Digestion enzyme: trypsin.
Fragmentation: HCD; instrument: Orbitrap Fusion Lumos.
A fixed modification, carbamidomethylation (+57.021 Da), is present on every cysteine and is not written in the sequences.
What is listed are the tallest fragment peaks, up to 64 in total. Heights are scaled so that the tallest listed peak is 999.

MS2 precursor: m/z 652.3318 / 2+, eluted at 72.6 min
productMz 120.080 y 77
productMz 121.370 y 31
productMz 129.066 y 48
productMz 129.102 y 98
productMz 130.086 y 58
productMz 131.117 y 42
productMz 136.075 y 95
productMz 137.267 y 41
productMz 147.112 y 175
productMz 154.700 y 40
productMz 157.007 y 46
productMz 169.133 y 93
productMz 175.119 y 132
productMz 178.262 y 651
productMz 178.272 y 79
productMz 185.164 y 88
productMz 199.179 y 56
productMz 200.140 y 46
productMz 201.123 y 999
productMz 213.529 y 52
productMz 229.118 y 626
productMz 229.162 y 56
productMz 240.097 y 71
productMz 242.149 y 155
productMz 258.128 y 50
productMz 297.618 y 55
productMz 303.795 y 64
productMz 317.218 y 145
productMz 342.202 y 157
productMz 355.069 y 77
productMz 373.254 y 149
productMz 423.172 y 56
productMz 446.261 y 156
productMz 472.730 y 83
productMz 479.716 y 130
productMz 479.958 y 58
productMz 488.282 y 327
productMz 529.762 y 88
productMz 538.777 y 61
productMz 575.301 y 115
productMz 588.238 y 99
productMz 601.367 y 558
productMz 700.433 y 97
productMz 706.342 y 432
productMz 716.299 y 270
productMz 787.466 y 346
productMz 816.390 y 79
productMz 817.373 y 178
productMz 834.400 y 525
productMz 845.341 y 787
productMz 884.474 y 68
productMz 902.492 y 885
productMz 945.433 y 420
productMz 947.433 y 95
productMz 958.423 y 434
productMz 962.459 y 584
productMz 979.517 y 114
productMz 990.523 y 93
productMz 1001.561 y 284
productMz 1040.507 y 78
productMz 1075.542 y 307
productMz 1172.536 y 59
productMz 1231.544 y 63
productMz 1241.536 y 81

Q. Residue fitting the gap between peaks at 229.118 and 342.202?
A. The step is 113.084; leucine or isoleucine (L/I) has residue mass 113.084 and matches it.

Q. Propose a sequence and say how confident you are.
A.
1) DLLQQMEEGLK (almost certain, 99%)

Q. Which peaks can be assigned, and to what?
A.
129.102 → y1-H2O
130.086 → y1-NH3
147.112 → y1
201.123 → a2
229.118 → b2
242.149 → internal LQ
317.218 → y3
342.202 → b3
446.261 → y4
472.730 → y8-H2O^2
529.762 → y9-NH3^2
575.301 → y5
706.342 → y6
816.390 → y7-H2O
817.373 → y7-NH3
834.400 → y7
945.433 → y8-NH3
962.459 → y8
1075.542 → y9

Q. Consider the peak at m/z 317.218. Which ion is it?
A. Identity of m/z 317.218: y3 - the last 3 residues (GLK), charge 1+.

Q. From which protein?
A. LanC-like protein 2 (LANCL2, A0A096NW13, Papio anubis), residues 83 to 93.

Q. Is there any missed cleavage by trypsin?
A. The peptide contains none.

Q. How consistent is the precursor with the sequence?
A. Calculation gives m/z 652.3318, hence an error of +0.1 ppm.